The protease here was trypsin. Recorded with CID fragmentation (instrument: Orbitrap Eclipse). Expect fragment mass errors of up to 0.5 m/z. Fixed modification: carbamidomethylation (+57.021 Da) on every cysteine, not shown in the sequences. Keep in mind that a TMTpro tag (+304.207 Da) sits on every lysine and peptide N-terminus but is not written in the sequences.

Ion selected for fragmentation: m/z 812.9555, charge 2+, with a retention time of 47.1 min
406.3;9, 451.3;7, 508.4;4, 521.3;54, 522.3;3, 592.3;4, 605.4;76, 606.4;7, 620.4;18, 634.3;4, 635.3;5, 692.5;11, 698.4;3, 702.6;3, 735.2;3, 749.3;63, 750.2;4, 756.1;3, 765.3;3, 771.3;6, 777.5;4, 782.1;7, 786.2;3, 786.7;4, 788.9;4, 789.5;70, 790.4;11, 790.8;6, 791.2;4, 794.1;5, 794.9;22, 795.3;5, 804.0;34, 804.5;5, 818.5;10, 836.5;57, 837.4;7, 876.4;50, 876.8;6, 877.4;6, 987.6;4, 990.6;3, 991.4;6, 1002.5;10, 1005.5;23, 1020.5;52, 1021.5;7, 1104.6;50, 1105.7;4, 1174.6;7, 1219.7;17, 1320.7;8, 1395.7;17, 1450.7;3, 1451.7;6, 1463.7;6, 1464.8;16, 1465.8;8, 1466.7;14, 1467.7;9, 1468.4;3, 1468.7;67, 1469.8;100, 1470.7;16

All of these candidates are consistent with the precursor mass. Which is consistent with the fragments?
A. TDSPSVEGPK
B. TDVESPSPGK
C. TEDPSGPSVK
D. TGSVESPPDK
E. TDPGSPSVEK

B, TDVESPSPGK. Matched ions (b and y): 8 for A, 16 for B, 5 for C, 4 for D and 6 for E.

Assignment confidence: 0.99
Ions assigned: b1 (406.3); y1 (451.3); y2 (508.4); b2 (521.3); b2 13C (522.3); a3 (592.3); y3 (605.4); y3 13C (606.4); b3 (620.4); y4 (692.5); b4 (749.3); b4 13C (750.2); y5 (789.5); y5 13C (790.4); precursor-H2O^2 (804.0); b5-H2O (818.5); b5 (836.5); b5 13C (837.4); y6 (876.4); y7-H2O (987.6); b7-H2O (1002.5); y7 (1005.5); b7 (1020.5); b7 13C (1021.5); y8 (1104.6); y8 13C (1105.7); b9 (1174.6); y9 (1219.7)